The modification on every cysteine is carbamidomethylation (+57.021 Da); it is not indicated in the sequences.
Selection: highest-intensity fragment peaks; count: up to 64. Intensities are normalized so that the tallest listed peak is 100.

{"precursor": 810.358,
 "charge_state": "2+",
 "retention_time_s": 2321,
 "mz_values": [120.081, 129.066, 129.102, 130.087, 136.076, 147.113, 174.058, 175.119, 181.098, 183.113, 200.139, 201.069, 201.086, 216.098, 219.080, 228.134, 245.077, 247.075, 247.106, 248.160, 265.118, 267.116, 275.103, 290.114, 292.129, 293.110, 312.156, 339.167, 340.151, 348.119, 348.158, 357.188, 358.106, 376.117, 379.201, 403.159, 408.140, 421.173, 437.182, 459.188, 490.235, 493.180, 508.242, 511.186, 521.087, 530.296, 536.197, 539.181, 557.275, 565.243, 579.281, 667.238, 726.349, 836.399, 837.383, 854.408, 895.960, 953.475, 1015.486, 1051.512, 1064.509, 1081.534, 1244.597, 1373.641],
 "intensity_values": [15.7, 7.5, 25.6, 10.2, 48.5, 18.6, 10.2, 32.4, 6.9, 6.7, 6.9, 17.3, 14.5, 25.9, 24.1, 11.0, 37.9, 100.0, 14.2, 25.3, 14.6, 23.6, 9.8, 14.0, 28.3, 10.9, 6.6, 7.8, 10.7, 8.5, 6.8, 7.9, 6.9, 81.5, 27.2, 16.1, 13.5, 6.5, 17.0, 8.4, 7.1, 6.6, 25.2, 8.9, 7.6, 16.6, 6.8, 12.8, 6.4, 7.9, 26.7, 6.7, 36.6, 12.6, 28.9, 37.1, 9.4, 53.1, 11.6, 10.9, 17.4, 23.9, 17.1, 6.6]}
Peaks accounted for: y1 +K = 147.11; y2 +T = 248.16; y3 +M = 379.20; y4 +E = 508.24; y5 +A = 579.28; y6 +F = 726.35; y7 +Q = 854.41; y8 +V = 953.48; y9 +Q = 1081.53; y10 +Y = 1244.60; y11 +E = 1373.64; b2 +MD = 247.08; b3 +E = 376.12; b4 +Y = 539.18; b5 +Q = 667.24; y1-18 = 129.10; y1-17 = 130.09; y4-18 = 490.24; y7-18 = 836.40; y7-17 = 837.38; y9-17 = 1064.51; b3-18 = 358.11; a2 = 219.08; a3 = 348.12; a4 = 511.19; internal-QV-28 = 200.14; internal-AE = 201.09; internal-QV = 228.13; internal-DE = 245.08; internal-YQ = 292.13; internal-FAE = 348.16; internal-EYQ-18 = 403.16; internal-DEY = 408.14; internal-EYQ = 421.17; internal-DEYQ = 536.20; imm F = 120.08; imm Y = 136.08
Putative peptide: MDEYQVQFAEMTK 99%
Calculated mass: 1618.7007 Da
Matched intensity: 72%
Bonds covered: 11 of 12
Species: Myxococcus xanthus
Precursor neutral mass: 1618.701 Da

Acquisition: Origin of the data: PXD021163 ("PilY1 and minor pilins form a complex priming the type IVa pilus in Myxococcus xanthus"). The sample was prepared from Myxococcus xanthus DK 1622. Experimental condition: strain: DK1622 derivative. Proteolytic enzyme: trypsin. Instrument | Q Exactive.